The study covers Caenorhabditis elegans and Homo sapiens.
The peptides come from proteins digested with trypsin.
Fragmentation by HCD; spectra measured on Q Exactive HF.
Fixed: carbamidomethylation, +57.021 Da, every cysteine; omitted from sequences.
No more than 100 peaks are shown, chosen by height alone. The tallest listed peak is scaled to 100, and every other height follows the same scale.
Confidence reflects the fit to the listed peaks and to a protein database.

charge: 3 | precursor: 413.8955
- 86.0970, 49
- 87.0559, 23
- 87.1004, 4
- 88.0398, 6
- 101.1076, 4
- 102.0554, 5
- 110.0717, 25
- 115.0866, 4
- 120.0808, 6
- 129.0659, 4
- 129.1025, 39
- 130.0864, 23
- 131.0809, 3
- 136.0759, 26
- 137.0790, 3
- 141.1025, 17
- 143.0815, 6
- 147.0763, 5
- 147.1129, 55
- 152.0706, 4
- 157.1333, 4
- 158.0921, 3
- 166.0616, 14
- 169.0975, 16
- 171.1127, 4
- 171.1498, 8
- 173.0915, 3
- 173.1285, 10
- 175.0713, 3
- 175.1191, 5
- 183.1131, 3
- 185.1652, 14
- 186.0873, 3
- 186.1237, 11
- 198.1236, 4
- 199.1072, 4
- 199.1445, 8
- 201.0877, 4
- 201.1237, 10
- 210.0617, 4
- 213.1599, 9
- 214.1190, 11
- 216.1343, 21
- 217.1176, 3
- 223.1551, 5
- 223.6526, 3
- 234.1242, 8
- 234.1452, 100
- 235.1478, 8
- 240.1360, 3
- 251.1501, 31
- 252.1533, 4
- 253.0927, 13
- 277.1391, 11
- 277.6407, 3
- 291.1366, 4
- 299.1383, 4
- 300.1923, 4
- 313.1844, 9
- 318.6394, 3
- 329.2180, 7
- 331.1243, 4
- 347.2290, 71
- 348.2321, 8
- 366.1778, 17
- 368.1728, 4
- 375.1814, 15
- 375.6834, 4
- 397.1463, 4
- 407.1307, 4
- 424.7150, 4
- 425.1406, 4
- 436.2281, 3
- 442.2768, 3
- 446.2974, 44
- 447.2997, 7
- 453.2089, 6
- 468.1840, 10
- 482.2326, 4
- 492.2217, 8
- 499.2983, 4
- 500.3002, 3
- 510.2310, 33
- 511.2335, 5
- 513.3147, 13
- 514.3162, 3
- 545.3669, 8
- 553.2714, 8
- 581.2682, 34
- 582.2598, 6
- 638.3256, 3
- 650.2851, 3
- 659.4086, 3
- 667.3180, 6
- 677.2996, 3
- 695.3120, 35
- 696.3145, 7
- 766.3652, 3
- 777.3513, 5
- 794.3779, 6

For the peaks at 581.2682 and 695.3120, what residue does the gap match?
The separation is 114.0438, consistent with asparagine (N) at residue mass 114.0429.

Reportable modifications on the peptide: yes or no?
None to report.

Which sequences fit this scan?
IHDSGANVVLSK
Match probability: 0.99

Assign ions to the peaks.
* 147.11 = y1
* 234.15 = y2
* 347.23 = y3
* 446.30 = y4
* 223.65 = y4²⁺
* 545.37 = y5
* 659.41 = y6
* 251.15 = b2
* 366.18 = b3
* 453.21 = b4
* 510.23 = b5
* 581.27 = b6
* 291.14 = b6²⁺
* 695.31 = b7
* 794.38 = b8
* 129.10 = y1-H2O
* 130.09 = y1-NH3
* 216.13 = y2-H2O
* 217.12 = y2-NH3
* 329.22 = y3-H2O
* 492.22 = b5-H2O
* 677.30 = b7-H2O
* 777.35 = b8-NH3
* 223.16 = a2
* 482.23 = a5
* 553.27 = a6
* 667.32 = a7
* 129.07 = int(GA)
* 158.09 = int(AN-CO)
* 171.15 = int(VV-CO)
* 173.13 = int(LS-CO)
* 183.11 = int(LS-H2O)
* 185.17 = int(VL-CO)
* 186.09 = int(AN)
* 199.14 = int(VV)
* 201.12 = int(LS)
* 213.16 = int(VL)
* 253.09 = int(HD)
* 300.19 = int(VLS)
* 331.12 = int(DSGA)
* 397.15 = int(HDSG)
* 86.10 = imm L/I
* 87.06 = imm N
* 88.04 = imm D
* 101.11 = imm K
* 110.07 = imm H
* 87.10 = imm L/I 13C
* 235.15 = y2 13C
* 252.15 = b2 13C
* 348.23 = y3 13C
* 447.30 = y4 13C
* 511.23 = b5 13C
* 696.31 = b7 13C
Likely co-fragmented peptide: AAAVAGPLR/2 at m/z 413.25, with b2 143.08, y1 175.12, b3 214.12, b4 313.18, y4 442.28, y5 513.31